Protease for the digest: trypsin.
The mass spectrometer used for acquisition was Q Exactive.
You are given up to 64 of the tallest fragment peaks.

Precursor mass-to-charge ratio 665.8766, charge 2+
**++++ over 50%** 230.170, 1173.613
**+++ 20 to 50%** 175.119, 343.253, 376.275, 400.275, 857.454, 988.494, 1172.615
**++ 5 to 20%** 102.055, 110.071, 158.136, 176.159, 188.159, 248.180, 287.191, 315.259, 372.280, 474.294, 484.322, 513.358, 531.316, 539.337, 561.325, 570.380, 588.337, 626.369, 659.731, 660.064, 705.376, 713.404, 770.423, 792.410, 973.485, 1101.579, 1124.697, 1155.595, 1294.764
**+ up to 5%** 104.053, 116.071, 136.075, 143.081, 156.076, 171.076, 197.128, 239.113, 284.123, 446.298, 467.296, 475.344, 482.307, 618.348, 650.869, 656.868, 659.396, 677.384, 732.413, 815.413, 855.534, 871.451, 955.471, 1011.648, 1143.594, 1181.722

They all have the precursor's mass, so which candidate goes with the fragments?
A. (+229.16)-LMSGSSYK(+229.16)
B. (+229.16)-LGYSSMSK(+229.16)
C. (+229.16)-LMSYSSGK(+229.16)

Choice A, (+229.16)-LMSGSSYK(+229.16). b and y ions that find a matching peak: 14 for A, 5 for B and 8 for C.

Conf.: high, 99%
Assignments:
intact tag: 230.170
b1: 343.253
y7: 988.494
y1: 376.275
y6: 857.454
a1: 315.259
b2: 474.294
y5: 770.423
y2: 539.337
y3: 626.369
b3: 561.325
y4: 713.404
b6: 792.410
b5: 705.376
precursor-H2O^2+: 656.868
b7: 955.471
a2: 446.298
b4: 618.348
imm M: 104.053
imm Y: 136.075
a5: 677.384